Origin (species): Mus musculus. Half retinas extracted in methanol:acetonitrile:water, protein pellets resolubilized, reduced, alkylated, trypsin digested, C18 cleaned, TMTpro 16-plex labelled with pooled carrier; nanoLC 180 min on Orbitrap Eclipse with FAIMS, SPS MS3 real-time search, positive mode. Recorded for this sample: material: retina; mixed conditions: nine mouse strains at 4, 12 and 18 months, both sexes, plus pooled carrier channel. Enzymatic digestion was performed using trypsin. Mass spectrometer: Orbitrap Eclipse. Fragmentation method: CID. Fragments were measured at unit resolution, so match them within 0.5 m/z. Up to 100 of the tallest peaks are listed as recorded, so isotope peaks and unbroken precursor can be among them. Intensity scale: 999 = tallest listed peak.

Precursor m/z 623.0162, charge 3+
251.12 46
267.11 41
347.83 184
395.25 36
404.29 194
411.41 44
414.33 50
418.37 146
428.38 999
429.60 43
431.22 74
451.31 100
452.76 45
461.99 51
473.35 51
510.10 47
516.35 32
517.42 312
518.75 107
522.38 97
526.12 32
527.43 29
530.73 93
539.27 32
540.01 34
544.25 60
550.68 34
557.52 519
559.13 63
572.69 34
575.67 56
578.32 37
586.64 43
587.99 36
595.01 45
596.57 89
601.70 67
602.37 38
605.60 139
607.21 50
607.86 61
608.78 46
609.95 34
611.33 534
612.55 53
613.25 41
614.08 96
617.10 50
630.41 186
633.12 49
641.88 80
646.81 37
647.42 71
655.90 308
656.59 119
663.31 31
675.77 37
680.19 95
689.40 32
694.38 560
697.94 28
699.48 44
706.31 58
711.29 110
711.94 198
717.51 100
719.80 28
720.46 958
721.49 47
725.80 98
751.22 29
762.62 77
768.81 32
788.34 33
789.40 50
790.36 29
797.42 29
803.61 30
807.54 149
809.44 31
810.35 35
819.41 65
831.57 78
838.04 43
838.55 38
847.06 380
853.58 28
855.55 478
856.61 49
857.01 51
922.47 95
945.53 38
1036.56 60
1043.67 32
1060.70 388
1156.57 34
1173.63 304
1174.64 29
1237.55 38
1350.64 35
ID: [TMTpro]-LVLSNNDLHEPGVR
Match probability: 99%
Error: -0.9 ppm
Matched intensity: 57%
Backbone bonds with an ion: 11 of 13
Species: Mus musculus
Cleavage: one end was not made by the enzyme
Assigned peaks: y4 = 428.38, b10^2 = 720.46, y6 = 694.38, y5 = 557.52, b7 = 1060.70, b13^2 = 847.06, b2 = 517.42, b9^2 = 655.90, b8 = 1173.63, y7^2 = 404.29, b3 = 630.41, y6^2 = 347.83, y7 = 807.54, b1 = 418.37, y9^2 = 518.75, y12^3 = 451.31, b4 = 717.51, y13^2 = 725.80, y8 = 922.47, b7^2 = 530.73, b5 = 831.57, y9 = 1036.56, y8^2 = 461.99, y12 = 1350.64, b8 iso1 = 1174.64